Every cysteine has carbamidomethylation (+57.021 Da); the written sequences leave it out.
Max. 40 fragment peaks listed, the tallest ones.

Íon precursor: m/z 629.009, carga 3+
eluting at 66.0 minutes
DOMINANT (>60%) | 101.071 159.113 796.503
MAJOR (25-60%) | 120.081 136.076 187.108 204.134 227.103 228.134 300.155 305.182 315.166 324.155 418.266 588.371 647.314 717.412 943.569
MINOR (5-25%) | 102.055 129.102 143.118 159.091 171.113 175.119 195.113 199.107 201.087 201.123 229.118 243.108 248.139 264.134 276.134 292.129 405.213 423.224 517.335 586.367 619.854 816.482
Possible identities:
* QYLNQPPEVVEAVLTGK (near certain)
PTMs: none
Monoisotopic mass: 1883.9993 Da
Matched intensity: 70%
Bond coverage: 10 of 16
Stretches of unproven order: Q1-Y2, N4-Q5, P6-V9, G16-K17
Assignments:
204.134  y(2)
305.182  y(3)
418.266  y(4)
517.335  y(5)
588.371  y(6)
717.412  y(7)
816.482  y(8)
619.854  y(12) 2+
292.129  b(2)
405.213  b(3)
647.314  b(5)
129.102  y(1)-H2O
187.108  y(2)-NH3
201.123  y(4)-NH3 2+
101.071  a(1)
264.134  a(2)
143.118  internal AV-CO
171.113  internal AV
195.113  internal PP
199.107  internal PE-CO
201.087  internal EA
227.103  internal PE
228.134  internal LN
229.118  internal EV
243.108  internal NQ
300.155  internal VEA
324.155  internal PPE
423.224  internal PPEV
102.055  imm(E)
136.076  imm(Y)

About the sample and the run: Material from Synechococcus elongatus PCC 7942 = FACHB-805 was analysed. The study examines how thylakoid membranes and photosynthetic complexes are formed in the cyanobacterium Synechococcus elongatus PCC 7942. Thylakoid biogenesis was modulated by light: cultures were grown 14 days under growth light or high light, then the high-light culture was moved to low light for 5 days. Thylakoid membrane proteomes were compared across these stages by label-free quantification. Recorded for this sample: strain: PCC 7942; material: isolated thylakoid membranes; genotype: wild type; medium: BG11; treatment: growth light (40 µmol photons m-2 s-1); time: 14 days. Digestion enzyme: trypsin. Instrument of acquisition: Q Exactive.